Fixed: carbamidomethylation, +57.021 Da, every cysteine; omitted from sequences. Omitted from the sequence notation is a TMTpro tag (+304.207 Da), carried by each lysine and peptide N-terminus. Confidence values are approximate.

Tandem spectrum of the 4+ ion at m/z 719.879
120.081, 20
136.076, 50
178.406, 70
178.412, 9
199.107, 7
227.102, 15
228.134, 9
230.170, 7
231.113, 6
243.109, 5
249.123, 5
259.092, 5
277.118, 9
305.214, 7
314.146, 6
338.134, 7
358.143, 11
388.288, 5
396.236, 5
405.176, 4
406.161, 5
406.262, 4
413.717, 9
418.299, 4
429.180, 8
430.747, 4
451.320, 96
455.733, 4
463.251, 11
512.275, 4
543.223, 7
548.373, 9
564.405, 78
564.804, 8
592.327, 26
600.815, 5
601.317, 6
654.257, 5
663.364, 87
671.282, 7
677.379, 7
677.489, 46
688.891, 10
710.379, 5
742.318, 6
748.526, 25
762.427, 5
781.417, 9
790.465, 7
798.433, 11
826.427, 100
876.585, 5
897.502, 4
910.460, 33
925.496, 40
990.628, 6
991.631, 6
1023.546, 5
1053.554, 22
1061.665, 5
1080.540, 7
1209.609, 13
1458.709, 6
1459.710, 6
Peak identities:
451.320: y1
564.405: y2
677.489: y3
748.526: y4
876.585: y5
990.628: y6
1061.665: y7
406.262: b1
592.327: b3
663.364: b4
826.427: b5
925.496: b6
1053.554: b7
1458.709: b10
798.433: a5
897.502: a6
199.107: int EP-CO
227.102: int EP
228.134: int VQ
243.109: int NQ
249.123: int FE-CO
259.092: int EE
277.118: int FE
314.146: int ANQ
358.143: int PEM
405.176: int QFE
406.161: int FEE
429.180: int PEMA
543.223: int PEMAN
671.282: int PEMANQ
120.081: imm. F
136.076: imm. Y
305.214: intact tag
991.631: y6 isotope
1459.710: b10 isotope
Proposed sequence: TGEAYVQFEEPEMANQALLK 99%
Modifications: only the fixed ones
Theoretical neutral mass: 2875.4923 Da
Explained intensity: 73%
Backbone bonds with an ion: 14 of 19
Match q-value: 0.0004
Precursor neutral mass: 2875.487 Da

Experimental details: Organism: Homo sapiens. The digestion used trypsin. Acquisition: HCD on Orbitrap Fusion Lumos.